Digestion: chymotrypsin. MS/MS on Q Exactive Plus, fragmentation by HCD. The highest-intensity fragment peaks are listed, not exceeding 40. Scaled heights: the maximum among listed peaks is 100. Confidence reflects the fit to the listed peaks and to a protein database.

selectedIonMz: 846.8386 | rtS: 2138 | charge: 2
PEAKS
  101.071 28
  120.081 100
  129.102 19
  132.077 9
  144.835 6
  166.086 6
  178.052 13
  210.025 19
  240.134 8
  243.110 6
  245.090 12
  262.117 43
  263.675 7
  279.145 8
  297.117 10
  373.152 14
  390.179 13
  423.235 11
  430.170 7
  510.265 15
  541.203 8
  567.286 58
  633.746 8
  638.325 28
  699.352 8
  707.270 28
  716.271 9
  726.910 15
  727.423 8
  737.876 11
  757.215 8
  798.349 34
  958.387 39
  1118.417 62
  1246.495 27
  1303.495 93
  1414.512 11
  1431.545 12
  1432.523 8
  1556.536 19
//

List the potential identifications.
FNQGQC(cam)C(cam)C(cam)AGSRTF (very strong, 99%)

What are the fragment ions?
101.07 -> Q immonium; 120.08 -> F immonium; 166.09 -> y_1; 243.11 -> int. NQ; 245.09 -> b_2-17; 262.12 -> b_2; 373.15 -> b_3-17; 390.18 -> b_3; 423.24 -> y_3; 430.17 -> b_4-17; 510.27 -> y_4; 567.29 -> y_5; 638.33 -> y_6; 707.27 -> y_12-18(2+); 716.27 -> y_12(2+); 798.35 -> y_7; 958.39 -> y_8; 1118.42 -> y_9; 1303.50 -> y_11; 1414.51 -> y_12-17; 1431.55 -> y_12

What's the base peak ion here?
Identity of m/z 120.081: F immonium - the immonium ion of phenylalanine.